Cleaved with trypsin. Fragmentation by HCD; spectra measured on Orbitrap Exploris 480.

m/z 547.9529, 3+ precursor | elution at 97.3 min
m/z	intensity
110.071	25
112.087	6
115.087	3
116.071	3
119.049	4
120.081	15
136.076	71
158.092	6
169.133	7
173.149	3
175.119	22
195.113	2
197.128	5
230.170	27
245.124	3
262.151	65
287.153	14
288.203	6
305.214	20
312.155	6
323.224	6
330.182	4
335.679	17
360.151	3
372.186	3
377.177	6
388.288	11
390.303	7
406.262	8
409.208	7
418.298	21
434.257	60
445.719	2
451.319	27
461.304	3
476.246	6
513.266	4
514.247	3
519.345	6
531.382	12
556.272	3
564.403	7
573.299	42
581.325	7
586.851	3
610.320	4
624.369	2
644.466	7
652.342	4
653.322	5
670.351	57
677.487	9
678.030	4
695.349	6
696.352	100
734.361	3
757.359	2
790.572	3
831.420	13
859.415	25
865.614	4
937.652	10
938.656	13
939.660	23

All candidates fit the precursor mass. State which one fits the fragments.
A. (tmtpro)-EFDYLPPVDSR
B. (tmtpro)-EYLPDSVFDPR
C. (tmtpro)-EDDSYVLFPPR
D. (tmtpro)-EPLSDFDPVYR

A, peptide (tmtpro)-EFDYLPPVDSR. Matched b and y ions by option: 12 for A, 2 for B, 2 for C and 3 for D.

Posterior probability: 99%
Peak identities:
* 696.352 = b3
* 136.076 = imm. Y
* 262.151 = y2
* 434.257 = b1
* 670.351 = y6
* 573.299 = y5
* 859.415 = b4
* 175.119 = y1
* 305.214 = whole tag
* 335.679 = y6++
* 120.081 = imm. F
* 287.153 = y5++
* 831.420 = a4
* 406.262 = a1
* 169.133 = int(PV-CO)
* 409.208 = int(PPVD)
* 581.325 = b2
* 476.246 = y4
* 312.155 = int(PVD)
* 158.092 = y1-NH3
* 377.177 = y3
* 112.087 = imm. R-NH3
* 197.128 = int(PV)
* 653.322 = y6-NH3
* 652.342 = y6-H2O
* 360.151 = y3-NH3
* 556.272 = y5-NH3
* 245.124 = y2-NH3
* 195.113 = int(PP)